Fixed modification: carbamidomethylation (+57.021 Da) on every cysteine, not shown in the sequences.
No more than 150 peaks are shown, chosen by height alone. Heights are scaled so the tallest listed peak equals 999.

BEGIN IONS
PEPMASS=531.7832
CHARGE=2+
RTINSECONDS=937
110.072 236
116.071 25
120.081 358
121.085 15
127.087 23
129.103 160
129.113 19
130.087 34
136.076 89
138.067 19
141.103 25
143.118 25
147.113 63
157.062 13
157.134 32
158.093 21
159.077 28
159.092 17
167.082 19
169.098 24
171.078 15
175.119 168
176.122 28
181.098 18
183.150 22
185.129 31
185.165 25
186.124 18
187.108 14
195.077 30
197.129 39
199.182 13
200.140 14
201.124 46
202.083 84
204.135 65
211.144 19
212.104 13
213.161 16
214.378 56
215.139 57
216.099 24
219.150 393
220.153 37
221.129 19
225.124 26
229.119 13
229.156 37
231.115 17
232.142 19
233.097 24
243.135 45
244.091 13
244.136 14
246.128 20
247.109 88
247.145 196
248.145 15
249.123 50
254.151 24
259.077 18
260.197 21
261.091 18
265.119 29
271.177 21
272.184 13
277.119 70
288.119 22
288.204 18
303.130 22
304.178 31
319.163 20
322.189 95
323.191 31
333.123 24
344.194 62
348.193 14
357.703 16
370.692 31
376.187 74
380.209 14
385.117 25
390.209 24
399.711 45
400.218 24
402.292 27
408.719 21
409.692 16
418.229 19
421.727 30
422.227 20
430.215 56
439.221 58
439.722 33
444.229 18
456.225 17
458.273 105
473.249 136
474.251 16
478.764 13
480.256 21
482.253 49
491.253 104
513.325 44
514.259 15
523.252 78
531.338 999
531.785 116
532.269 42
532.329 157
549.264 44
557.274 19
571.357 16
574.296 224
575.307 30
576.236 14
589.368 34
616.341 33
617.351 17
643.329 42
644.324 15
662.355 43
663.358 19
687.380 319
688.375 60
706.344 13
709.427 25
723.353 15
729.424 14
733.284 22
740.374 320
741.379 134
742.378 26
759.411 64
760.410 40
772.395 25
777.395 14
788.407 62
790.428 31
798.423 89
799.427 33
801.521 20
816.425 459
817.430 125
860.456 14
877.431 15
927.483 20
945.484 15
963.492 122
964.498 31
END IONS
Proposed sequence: VFETLGPSGR
Probability: 0.70
Other candidates: VFELTGPSGR (0.25)
Two adjacent residues could be the other way round.
Measured neutral mass: 1061.552 Da
Identified fragments for the leading candidate: 816.43 (y8), 219.15 (a2), 120.08 (immonium F), 687.38 (y7), 247.15 (b2), 175.12 (y1), 473.25 (y5), 817.43 (y8 isotope), 963.49 (y9), 531.79 (prec++), 491.25 (FETL internal), 798.42 (y8-H2O), 376.19 (b3), 344.19 (y7++), 482.25 (y9++), 399.71 (y8-H2O++), 220.15 (a2 isotope), 799.43 (y8-H2O isotope), 964.50 (y9 isotope), 176.12 (y1 isotope), 408.72 (y8++), 158.09 (y1-NH3), 232.14 (y2), 129.11 (immonium R), 456.23 (y5-NH3), 474.25 (y5 isotope), 121.09 (immonium F isotope), 945.48 (y9-H2O), 348.19 (a3)
Probably co-isolated: SNTPIMVDGK (2+, m/z 531.27): 147.11 (y1), 202.08 (b2), 204.14 (y2), 303.13 (b3), 319.16 (y3), 418.23 (y4), 662.36 (y6), 759.41 (y7), 860.46 (y8)

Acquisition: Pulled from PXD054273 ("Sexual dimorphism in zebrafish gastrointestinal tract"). Sample source (organism): Danio rerio. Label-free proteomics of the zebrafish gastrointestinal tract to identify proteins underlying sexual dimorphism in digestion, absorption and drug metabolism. Digestion protease: trypsin. The instrument in this experiment was Q Exactive HF; ions were fragmented by HCD.